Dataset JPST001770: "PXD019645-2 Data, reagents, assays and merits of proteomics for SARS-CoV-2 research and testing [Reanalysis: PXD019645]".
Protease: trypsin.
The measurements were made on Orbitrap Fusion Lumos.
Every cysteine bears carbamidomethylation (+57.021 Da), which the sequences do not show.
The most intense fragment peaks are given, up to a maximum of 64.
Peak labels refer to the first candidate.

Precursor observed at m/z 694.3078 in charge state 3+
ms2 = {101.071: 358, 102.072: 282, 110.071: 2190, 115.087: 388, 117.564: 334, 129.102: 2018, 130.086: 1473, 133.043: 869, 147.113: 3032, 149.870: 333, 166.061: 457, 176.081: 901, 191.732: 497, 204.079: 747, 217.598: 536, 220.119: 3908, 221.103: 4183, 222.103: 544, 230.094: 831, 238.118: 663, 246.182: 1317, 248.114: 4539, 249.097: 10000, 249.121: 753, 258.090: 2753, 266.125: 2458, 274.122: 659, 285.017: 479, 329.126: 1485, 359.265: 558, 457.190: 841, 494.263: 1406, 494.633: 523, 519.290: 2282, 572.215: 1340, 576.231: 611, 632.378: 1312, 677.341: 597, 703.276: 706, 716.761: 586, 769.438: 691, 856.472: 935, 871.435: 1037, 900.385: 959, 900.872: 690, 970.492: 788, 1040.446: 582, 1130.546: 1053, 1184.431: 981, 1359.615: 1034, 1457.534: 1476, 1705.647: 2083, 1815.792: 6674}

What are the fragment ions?
  147.11 y1
  246.18 y2
  359.27 y3
  519.29 y4
  632.38 y5
  769.44 y6
  856.47 y7
  1130.55 y10
  1359.62 y12
  1815.79 y16
  266.13 b2
  129.10 y1-18
  130.09 y1-17
  248.11 b2-18
  249.10 b2-17
  576.23 b5-18
  716.76 b13-17^2
  101.07 a1
  230.09 int PC-28
  258.09 int PC
  274.12 int IC
  329.13 int PCA
  572.22 int PCAQD
  110.07 Imm-H
  133.04 Imm-C(cam)

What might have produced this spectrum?
QHPCAQDNGGCSHICLVK, probability 0.99

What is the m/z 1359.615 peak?
Peak m/z 1359.615 -> y12: the last 12 residues (DNGGCSHICLVK), charge 1+.

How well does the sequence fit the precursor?
Expected m/z 694.3085; deviation -1.0 ppm.